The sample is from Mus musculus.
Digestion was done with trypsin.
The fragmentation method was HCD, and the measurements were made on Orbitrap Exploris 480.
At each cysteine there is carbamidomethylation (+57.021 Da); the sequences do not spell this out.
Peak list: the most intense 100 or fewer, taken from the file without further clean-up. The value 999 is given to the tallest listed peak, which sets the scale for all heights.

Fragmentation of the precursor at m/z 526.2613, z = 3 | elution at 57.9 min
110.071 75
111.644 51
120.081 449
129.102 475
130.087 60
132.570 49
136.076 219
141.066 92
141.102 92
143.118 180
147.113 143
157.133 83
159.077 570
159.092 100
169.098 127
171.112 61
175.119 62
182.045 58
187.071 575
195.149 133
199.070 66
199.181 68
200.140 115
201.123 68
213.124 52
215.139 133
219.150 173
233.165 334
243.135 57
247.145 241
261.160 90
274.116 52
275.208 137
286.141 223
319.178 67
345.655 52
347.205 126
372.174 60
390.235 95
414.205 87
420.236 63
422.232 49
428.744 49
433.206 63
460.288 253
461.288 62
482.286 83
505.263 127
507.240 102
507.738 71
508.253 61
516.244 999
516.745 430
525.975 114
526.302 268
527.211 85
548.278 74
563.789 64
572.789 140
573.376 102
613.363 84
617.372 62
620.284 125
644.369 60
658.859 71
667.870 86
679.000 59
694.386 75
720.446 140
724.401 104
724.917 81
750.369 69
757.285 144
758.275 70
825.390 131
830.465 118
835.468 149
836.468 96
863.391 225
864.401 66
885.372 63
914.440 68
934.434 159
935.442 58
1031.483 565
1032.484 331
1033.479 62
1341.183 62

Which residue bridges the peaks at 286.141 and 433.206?
A gap of 147.065 fits phenylalanine (F), residue mass 147.068.

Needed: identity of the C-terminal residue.
Lysine (K).

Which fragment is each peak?
147.113  y1 +K
275.208  y2 +K
390.235  y3 +D
505.263  y4 +N[Deamidated]
620.284  y5 +D
863.391  y7 +GW
934.434  y8 +A
1031.483  y9 +P
516.244  y9++
572.789  y10++ +I
187.071  b2 +DA
286.141  b3 +V
433.206  b4 +F
129.102  y1-H2O
130.087  y1-NH3
507.240  y9-H2O++
159.077  a2
141.102  int(PA-CO)
143.118  int(AV-CO)
169.098  int(PA)
171.112  int(AV)
219.150  int(VF-CO)
233.165  int(FI-CO)
247.145  int(VF)
261.160  int(FI)
120.081  Imm-F
159.092  Imm-W
507.738  y9-H2O++ 13C
516.745  y9++ 13C
864.401  y7 13C
935.442  y8 13C
1032.484  y9 13C
1033.479  y9 13C2

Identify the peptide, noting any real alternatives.
* DAVFIPAGWDN[Deamidated]DKK 99%

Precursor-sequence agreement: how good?
Error +3.3 ppm vs. calculated m/z 526.2596.

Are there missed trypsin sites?
Number missed: 1, directly after K13.